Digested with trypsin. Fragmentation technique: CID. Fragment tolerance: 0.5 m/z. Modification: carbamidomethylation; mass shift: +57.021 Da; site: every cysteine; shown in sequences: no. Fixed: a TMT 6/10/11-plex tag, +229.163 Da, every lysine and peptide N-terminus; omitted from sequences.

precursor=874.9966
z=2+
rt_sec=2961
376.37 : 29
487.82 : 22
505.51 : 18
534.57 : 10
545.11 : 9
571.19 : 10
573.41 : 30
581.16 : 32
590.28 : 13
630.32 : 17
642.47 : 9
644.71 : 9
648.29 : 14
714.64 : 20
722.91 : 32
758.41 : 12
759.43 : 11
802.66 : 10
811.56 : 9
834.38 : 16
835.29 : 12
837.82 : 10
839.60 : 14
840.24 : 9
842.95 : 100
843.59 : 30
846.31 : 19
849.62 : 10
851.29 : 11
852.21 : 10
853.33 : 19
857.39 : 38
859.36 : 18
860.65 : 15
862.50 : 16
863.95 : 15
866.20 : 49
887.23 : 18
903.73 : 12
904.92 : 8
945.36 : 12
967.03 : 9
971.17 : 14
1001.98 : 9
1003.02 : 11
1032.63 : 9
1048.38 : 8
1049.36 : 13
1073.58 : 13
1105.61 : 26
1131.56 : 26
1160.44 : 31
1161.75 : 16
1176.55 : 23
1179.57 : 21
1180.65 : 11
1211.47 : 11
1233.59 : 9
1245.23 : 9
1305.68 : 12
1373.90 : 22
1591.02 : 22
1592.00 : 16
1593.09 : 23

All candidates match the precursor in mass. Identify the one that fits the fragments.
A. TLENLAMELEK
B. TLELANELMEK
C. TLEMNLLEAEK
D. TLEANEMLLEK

(D)

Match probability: 0.99
Peak assignments: 376.37: y1; 505.51: y2; 573.41: b3; 758.41: b5; 862.50: y5; 866.20: p-H2O²⁺; 1105.61: y7; 1131.56: b8; 1176.55: y8; 1305.68: y9; 1373.90: b10